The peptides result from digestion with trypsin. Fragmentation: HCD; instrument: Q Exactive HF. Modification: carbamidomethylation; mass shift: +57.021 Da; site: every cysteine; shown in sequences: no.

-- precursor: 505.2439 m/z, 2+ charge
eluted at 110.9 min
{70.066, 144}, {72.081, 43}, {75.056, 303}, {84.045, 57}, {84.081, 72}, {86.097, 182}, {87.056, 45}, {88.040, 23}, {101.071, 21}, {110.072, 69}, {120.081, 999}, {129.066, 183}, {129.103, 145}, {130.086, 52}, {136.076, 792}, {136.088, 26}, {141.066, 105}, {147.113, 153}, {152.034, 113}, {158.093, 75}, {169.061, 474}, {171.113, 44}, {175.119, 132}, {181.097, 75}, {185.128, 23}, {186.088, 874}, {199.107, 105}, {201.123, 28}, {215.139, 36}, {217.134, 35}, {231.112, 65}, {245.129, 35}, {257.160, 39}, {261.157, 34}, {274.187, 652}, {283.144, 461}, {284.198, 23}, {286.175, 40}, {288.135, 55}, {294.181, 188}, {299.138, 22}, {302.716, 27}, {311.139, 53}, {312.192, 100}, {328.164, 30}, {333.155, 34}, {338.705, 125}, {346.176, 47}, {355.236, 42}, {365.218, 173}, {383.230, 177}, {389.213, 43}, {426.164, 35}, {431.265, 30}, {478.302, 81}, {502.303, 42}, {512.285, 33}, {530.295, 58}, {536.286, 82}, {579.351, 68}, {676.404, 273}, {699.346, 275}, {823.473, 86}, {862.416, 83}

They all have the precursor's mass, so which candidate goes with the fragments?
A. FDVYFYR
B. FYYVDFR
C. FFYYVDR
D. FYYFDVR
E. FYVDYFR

FYYFDVR, choice D. Compare the matched b and y ions: 2 for A, 5 for B, 3 for C, 7 for D and 4 for E.

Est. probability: 99%
Peaks accounted for: 175.12 is y(1), 274.19 is y(2), 389.21 is y(3), 536.29 is y(4), 699.35 is y(5), 862.42 is y(6), 311.14 is b(2), 158.09 is y(1)-17, 257.16 is y(2)-17, 283.14 is a(2), 426.16 is int(YFD), 72.08 is imm. V, 88.04 is imm. D, 120.08 is imm. F, 136.08 is imm. Y